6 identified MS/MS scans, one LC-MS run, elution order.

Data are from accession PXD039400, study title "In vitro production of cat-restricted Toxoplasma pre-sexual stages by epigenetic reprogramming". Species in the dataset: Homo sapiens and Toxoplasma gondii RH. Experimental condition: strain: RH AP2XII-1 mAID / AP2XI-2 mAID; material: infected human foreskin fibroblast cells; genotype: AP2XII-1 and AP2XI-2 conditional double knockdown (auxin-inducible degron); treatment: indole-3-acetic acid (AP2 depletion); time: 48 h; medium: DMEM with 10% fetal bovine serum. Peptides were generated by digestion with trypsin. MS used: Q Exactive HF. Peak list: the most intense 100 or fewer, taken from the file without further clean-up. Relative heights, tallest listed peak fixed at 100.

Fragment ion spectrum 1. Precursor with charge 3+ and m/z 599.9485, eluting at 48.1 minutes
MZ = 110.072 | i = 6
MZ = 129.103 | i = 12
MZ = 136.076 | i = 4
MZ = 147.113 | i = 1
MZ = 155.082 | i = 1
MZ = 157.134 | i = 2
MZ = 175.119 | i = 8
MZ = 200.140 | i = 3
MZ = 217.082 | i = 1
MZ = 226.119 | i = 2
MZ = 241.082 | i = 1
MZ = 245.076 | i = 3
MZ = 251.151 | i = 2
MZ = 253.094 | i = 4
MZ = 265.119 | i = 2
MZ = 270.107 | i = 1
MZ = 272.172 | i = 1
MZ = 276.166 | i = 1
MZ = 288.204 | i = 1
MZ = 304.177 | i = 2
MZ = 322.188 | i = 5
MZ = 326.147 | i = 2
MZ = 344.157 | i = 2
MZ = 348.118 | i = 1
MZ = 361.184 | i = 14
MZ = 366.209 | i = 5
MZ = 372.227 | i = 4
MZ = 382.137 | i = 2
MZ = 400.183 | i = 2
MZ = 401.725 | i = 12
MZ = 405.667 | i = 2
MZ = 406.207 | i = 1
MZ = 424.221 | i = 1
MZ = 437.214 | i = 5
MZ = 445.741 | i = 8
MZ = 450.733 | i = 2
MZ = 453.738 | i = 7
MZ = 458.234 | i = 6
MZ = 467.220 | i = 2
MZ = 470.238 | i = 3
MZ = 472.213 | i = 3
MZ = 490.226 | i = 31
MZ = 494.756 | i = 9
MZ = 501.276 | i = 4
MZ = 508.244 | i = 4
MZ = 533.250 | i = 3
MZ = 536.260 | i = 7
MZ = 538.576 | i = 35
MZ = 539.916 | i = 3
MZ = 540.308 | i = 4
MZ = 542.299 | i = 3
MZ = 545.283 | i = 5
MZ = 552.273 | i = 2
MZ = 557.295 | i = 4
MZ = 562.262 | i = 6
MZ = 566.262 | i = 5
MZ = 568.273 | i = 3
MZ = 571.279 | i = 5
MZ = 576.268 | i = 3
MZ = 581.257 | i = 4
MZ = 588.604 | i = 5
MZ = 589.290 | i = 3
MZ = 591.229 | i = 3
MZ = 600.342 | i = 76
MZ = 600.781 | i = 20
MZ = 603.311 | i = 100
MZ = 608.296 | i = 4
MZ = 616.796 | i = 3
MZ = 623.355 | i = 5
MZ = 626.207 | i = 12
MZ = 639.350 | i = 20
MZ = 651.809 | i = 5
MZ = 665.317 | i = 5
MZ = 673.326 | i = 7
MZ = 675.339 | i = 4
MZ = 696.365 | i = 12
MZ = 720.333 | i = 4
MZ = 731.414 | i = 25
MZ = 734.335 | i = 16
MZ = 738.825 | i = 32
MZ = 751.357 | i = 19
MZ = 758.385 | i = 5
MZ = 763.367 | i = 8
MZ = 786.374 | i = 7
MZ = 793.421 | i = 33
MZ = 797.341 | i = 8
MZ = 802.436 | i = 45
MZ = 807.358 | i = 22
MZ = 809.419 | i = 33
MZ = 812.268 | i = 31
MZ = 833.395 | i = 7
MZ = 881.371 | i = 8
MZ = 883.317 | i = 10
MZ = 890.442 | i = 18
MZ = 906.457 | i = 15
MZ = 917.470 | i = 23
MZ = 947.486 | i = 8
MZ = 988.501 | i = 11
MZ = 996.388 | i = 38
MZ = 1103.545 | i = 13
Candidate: ALHDEEDADAKLEGER
Est. probability: 99%
Labelled peaks: 603.311 y(5), 802.436 y(7), 996.388 b(9), 538.576 y(14)(3+), 738.825 y(13)(2+), 490.226 y(4), 731.414 y(6), 917.470 y(8), 807.358 y(14)(2+), 361.184 y(3), 1103.545 y(10), 401.725 y(7)(2+), 988.501 y(9), 494.756 y(9)(2+), 175.119 y(1), 881.371 b(8), 110.072 imm(H), 437.214 b(4), 322.188 b(3), 566.262 b(5), 366.209 y(6)(2+), 253.094 HD internal, 576.268 y(15)(3+), 616.796 y(11)(2+), 472.213 y(4)-H2O, 245.076 DE internal, 200.140 AK internal, 552.273 y(10)(2+), 304.177 b(3)-H2O, 344.157 y(3)-NH3, 382.137 HDE internal, 251.151 LH internal, 450.733 y(8)-NH3(2+), 157.134 a(2), 405.667 b(7)(2+), 217.082 DE-CO internal

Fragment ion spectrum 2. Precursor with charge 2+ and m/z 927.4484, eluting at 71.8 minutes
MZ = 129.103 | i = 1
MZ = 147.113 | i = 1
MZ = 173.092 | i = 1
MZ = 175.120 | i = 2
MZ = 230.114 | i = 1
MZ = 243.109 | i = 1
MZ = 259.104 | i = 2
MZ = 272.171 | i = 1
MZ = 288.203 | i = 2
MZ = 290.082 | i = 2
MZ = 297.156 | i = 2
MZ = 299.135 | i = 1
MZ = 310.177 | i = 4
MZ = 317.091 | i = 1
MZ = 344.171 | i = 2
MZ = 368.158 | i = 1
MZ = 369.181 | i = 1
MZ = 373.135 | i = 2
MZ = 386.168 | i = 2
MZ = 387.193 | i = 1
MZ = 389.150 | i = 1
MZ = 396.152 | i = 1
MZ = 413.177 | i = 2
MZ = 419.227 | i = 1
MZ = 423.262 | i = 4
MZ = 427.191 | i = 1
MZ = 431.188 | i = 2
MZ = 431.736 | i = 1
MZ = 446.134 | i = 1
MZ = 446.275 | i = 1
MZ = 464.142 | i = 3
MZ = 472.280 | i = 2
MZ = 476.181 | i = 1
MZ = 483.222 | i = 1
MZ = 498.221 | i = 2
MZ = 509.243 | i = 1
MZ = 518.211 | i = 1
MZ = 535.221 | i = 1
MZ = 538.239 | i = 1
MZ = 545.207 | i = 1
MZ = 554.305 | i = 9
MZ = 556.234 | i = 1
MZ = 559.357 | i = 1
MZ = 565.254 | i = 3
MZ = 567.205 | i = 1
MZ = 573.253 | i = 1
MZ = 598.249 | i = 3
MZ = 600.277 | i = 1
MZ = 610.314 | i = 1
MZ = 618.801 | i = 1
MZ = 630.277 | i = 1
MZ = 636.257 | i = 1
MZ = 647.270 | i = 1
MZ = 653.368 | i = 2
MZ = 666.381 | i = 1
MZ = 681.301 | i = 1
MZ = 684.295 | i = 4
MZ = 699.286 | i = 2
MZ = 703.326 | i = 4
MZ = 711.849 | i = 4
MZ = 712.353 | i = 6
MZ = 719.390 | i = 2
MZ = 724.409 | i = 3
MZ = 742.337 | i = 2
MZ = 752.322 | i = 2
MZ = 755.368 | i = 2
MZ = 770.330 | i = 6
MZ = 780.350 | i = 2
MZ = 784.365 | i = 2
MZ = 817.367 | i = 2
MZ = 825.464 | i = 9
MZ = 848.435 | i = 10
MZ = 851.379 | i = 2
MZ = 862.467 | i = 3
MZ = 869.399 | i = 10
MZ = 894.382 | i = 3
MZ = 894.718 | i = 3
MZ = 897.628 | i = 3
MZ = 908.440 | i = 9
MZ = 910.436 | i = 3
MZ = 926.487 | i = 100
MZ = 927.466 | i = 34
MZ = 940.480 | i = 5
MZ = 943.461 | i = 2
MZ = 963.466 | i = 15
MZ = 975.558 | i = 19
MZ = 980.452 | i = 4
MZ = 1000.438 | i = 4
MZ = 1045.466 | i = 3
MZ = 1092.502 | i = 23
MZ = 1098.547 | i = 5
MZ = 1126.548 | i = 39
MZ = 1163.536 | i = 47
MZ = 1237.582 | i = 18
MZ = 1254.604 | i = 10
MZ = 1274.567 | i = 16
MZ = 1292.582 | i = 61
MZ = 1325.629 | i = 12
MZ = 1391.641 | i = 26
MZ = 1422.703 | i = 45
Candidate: TAGNSPAQGEDTAVMLYK at M+1
Est. probability: 99%
Labelled peaks: 1422.703 y(13), 1126.548 y(10), 1237.582 y(11)-NH3, 1325.629 y(12), 1254.604 y(11), 825.464 y(7), 554.305 y(4), 712.353 y(13)(2+)+i, 940.480 y(8), 310.177 y(2), 711.849 y(13)(2+), 703.326 y(13)-NH3(2+), 423.262 y(3), 598.249 PAQGED internal, 724.409 y(6), 297.156 PAQ internal, 653.368 y(5), 431.188 b(5), 784.365 b(9), 413.177 b(5)-H2O, 386.168 AQGE internal, 755.368 y(14)(2+), 259.104 GNS internal, 299.135 NSP internal, 618.801 y(11)-H2O(2+), 483.222 PAQGE internal, 147.113 y(1), 173.092 b(2), 129.103 y(1)-H2O, 230.114 b(3), 243.109 AGN internal

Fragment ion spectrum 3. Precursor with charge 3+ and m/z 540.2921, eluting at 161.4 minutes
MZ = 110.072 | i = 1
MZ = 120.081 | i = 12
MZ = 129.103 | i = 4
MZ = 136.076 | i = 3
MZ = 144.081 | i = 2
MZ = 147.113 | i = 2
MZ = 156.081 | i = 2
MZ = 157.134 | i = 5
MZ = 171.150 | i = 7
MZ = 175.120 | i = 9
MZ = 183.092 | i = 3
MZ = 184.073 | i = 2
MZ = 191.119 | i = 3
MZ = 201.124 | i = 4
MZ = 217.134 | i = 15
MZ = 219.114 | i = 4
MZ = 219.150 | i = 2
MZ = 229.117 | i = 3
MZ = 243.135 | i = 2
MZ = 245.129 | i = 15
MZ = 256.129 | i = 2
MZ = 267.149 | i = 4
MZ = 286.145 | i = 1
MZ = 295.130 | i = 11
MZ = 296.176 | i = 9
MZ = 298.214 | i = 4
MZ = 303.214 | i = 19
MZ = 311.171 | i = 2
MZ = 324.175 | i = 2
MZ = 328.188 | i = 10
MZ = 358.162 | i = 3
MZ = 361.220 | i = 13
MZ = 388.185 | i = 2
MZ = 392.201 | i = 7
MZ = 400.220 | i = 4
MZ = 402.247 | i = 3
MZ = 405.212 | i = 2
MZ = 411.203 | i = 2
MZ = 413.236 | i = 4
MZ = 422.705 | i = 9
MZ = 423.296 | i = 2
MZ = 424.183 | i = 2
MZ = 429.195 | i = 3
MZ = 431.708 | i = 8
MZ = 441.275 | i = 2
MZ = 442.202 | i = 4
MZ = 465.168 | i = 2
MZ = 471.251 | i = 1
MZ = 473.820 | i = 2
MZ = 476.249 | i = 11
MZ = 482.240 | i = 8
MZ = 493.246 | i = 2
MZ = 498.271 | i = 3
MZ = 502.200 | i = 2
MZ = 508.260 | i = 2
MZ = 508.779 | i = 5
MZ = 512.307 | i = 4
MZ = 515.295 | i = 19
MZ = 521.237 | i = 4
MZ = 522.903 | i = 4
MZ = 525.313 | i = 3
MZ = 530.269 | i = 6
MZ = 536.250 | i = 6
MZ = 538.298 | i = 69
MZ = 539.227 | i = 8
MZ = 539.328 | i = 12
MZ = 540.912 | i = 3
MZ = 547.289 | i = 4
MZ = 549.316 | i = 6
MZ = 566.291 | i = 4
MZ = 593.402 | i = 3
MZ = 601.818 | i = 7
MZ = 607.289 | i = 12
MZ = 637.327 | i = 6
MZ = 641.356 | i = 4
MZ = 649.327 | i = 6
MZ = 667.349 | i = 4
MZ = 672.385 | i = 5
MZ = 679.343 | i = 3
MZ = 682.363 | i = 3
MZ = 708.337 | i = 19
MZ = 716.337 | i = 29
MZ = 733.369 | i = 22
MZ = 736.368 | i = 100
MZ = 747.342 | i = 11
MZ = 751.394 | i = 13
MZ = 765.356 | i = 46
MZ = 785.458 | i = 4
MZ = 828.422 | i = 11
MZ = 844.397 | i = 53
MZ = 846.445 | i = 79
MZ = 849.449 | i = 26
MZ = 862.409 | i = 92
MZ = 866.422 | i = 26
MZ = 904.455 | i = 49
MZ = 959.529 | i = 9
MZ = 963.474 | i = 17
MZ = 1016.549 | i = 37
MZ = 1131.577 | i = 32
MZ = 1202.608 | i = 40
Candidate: VVFAADGILW[Dioxidation]PDKR
Est. probability: 90%
Labelled peaks: 846.445 y(6), 1202.608 y(10), 1016.549 y(8), 1131.577 y(9), 716.337 y(5)-NH3, 733.369 y(5), 303.214 y(2), 515.295 y(4), 751.394 y(13)-H2O(2+), 120.081 imm(F), 828.422 y(6)-H2O, 175.120 y(1), 959.529 y(7), 171.150 a(2), 601.818 y(10)(2+), 637.327 y(11)(2+), 508.779 y(8)(2+), 566.291 y(9)(2+), 498.271 y(4)-NH3

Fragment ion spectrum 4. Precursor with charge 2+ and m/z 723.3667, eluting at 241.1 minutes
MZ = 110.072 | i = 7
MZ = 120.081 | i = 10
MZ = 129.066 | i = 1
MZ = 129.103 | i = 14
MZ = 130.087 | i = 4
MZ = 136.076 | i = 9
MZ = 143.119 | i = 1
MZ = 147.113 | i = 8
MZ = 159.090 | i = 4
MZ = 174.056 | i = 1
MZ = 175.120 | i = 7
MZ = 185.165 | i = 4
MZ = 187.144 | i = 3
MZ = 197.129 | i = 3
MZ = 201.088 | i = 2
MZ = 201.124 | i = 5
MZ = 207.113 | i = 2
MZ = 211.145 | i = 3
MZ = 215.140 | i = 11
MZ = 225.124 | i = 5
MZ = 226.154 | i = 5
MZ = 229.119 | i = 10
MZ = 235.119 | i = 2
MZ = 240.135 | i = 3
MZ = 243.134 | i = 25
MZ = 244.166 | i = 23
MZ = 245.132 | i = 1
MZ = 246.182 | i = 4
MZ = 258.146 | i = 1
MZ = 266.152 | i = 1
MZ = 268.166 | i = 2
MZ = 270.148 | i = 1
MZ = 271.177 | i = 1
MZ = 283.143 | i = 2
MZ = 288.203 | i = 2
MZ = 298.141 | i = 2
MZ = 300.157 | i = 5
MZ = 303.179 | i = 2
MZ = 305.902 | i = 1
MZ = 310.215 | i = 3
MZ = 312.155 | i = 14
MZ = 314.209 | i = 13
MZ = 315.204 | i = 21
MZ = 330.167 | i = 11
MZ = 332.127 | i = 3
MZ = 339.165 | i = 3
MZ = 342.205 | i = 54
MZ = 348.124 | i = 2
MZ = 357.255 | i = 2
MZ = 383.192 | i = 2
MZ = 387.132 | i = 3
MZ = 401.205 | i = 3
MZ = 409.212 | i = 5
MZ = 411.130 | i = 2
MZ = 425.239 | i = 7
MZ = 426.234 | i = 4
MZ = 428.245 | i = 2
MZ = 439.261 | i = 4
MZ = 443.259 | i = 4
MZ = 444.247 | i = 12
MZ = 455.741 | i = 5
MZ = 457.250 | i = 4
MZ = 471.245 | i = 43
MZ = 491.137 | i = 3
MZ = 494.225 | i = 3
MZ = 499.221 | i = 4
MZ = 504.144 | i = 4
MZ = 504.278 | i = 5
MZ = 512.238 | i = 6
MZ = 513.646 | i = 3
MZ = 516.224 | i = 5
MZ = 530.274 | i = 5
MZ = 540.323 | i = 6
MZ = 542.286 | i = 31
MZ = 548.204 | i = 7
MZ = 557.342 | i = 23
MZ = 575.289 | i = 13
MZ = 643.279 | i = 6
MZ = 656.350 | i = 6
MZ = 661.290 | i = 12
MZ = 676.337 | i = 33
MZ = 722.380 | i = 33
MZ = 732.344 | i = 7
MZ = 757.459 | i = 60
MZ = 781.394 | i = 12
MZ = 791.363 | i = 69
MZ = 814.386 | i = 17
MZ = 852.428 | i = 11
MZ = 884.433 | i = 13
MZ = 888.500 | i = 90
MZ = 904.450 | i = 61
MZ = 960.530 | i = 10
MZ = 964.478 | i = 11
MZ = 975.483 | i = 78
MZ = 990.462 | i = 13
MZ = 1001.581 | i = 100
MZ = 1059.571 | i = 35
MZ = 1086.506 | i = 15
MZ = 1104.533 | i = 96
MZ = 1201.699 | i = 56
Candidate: [Formyl]-TLVEALDTMEAPK
Est. probability: 90%
Labelled peaks: 1104.533 y(10), 975.483 y(9), 791.363 y(7), 904.450 y(8), 342.205 b(3), 471.245 b(4), 676.337 y(6), 542.286 b(5), 243.134 b(2), 244.166 y(2), 315.204 y(3), 1086.506 y(10)-H2O, 312.155 LDT-H2O internal, 129.103 y(1)-H2O, 314.209 a(3), 575.289 y(5), 444.247 y(4), 330.167 LDT internal, 215.140 a(2), 229.119 VE internal, 147.113 y(1), 226.154 y(2)-H2O, 201.124 VE-CO internal, 225.124 b(2)-H2O, 300.157 VEA internal, 130.087 y(1)-NH3, 426.234 y(4)-H2O, 332.127 MEA internal, 401.205 ALDT internal, 348.124 DTM internal, 298.141 EAP internal, 201.088 EA internal

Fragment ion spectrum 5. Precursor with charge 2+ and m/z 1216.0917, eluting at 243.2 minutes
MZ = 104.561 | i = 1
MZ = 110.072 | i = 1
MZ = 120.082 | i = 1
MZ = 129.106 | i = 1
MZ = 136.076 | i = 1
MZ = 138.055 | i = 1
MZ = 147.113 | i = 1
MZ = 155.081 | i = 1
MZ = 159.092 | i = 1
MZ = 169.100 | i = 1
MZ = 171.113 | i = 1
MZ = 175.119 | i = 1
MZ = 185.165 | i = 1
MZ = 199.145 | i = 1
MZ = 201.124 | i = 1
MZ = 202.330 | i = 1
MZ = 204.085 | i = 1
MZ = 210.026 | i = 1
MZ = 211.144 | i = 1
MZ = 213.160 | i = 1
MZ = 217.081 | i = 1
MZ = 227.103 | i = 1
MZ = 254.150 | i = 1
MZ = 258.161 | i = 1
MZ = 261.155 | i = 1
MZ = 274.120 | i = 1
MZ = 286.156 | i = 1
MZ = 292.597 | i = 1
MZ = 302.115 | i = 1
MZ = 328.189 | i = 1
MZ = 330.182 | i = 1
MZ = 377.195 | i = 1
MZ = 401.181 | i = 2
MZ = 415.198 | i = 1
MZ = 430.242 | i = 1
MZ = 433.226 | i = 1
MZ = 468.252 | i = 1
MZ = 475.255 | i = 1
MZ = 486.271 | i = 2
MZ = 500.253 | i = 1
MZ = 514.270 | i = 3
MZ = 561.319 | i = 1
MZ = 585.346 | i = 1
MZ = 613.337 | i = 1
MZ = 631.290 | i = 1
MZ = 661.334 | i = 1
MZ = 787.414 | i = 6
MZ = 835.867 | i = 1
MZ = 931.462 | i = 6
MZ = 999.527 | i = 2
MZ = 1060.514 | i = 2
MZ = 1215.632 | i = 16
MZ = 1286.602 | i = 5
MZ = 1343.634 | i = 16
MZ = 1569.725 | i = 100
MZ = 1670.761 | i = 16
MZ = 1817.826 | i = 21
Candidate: VLDWVFTPEGPEEGSPEALAMR at M+1
Est. probability: 99%
Labelled peaks: 1569.725 y(15), 1817.826 y(17), 1343.634 y(13), 1670.761 y(16), 931.462 y(9), 787.414 y(7), 1286.602 y(12), 514.270 b(4), 1060.514 y(10), 486.271 a(4), 401.181 DWV internal, 561.319 y(5), 415.198 LDW internal, 328.189 b(3), 613.337 b(5), 302.115 DW internal, 377.195 y(3), 159.092 imm(W), 433.226 WVF internal, 274.120 DW-CO internal, 175.119 y(1), 258.161 WV-CO internal, 286.156 WV internal, 227.103 PE internal, 213.160 b(2), 185.165 a(2), 120.082 imm(F), 155.081 GP internal

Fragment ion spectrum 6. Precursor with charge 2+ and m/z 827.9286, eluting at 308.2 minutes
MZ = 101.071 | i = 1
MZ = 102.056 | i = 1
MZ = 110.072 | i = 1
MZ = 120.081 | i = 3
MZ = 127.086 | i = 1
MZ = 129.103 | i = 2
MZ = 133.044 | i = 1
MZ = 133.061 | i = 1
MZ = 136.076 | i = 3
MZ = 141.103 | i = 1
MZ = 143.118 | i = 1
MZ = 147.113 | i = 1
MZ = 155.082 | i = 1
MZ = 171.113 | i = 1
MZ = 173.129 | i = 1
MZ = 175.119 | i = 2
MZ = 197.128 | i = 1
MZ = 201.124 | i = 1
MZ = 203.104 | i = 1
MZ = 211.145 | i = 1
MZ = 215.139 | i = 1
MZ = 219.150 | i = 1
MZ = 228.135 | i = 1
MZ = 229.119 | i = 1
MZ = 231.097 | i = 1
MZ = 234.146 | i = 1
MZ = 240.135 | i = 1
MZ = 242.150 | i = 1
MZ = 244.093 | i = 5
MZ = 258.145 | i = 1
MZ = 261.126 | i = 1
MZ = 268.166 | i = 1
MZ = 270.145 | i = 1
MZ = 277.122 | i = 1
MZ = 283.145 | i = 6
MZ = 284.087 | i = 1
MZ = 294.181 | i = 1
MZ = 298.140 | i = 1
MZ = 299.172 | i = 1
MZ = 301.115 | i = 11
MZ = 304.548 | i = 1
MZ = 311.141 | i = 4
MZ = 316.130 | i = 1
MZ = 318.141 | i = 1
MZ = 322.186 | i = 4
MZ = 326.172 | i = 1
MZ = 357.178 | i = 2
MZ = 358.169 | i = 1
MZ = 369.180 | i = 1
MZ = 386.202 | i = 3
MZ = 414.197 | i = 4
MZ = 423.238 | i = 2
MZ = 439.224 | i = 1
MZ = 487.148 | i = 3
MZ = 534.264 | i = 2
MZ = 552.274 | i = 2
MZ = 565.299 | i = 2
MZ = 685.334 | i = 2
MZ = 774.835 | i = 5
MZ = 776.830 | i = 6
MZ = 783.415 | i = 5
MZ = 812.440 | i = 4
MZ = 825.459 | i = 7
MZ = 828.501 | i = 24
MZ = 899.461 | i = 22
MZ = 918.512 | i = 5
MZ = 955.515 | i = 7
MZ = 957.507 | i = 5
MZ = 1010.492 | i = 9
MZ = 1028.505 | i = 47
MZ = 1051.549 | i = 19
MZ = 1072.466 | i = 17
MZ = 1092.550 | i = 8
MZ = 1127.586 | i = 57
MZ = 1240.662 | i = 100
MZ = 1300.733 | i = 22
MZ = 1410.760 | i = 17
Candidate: DQGILVESFLEFTR at M+1
Est. probability: 99%
Labelled peaks: 1240.662 y(10), 1127.586 y(9), 1028.505 y(8), 899.461 y(7), 1410.760 y(12), 301.115 b(3), 1010.492 y(8)-H2O, 244.093 b(2), 812.440 y(6), 414.197 b(4), 120.081 imm(F), 386.202 a(4), 175.119 y(1), 534.264 y(4)-H2O, 552.274 y(4), 423.238 y(3), 284.087 b(3)-NH3, 201.124 VE-CO internal, 229.119 VE internal, 299.172 QGI internal, 171.113 GI internal, 143.118 GI-CO internal, 101.071 imm(Q), 102.056 imm(E)